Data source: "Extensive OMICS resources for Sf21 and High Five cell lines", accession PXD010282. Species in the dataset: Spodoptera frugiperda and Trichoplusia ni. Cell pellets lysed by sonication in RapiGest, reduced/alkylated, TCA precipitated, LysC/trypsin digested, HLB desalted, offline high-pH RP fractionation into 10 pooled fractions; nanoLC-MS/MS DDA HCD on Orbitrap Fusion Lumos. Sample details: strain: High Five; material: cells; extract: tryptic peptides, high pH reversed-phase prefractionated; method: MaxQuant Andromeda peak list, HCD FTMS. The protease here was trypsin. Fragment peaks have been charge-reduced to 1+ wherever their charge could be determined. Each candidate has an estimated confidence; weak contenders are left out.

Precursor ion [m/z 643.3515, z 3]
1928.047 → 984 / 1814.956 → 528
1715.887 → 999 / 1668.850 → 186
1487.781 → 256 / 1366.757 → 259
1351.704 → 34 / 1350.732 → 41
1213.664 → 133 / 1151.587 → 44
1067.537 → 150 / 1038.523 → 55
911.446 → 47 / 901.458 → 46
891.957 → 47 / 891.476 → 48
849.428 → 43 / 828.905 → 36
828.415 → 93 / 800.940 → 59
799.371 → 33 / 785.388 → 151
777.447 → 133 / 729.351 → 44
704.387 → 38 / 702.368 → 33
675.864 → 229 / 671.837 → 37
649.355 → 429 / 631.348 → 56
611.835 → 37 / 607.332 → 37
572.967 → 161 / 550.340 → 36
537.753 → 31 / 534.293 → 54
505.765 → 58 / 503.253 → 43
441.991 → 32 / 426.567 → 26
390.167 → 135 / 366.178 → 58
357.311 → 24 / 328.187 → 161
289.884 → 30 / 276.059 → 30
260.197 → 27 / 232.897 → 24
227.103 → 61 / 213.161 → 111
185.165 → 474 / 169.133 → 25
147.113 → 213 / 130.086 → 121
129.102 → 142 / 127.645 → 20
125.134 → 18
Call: LVDLHHGEHLKPEYIK (firm, 99%)
Theoretical neutral mass: 1927.0316 Da
Precursor mass error: +0.6 ppm
Share of listed intensity explained: 79%
Bonds covered: 12 of 15
Order not fixed by the main ion series: G7-E8, P12-Y14
Fragment assignments: y14 (1715.887); precursor (1928.047); y15 (1814.956); a2 (185.165); y5 (649.355); y12 (1487.781); y11^2+ (675.864); y1 (147.113); b14 (1668.850); b3 (328.187); y1-H2O (129.102); internal-PEY (390.167); y6 (777.447); y10 (1213.664); y1-NH3 (130.086); b2 (213.161); internal-PE (227.103); y13^2+ (800.940); internal-DLH (366.178); y5-H2O (631.348); b9 (1038.523); y4-H2O (534.293); b15^2+ (891.476); b8 (901.458); b10 (1151.587); internal-PEYI (503.253); y14-H2O^2+ (849.428); y11 (1350.732); y10^2+ (607.332); y2 (260.197)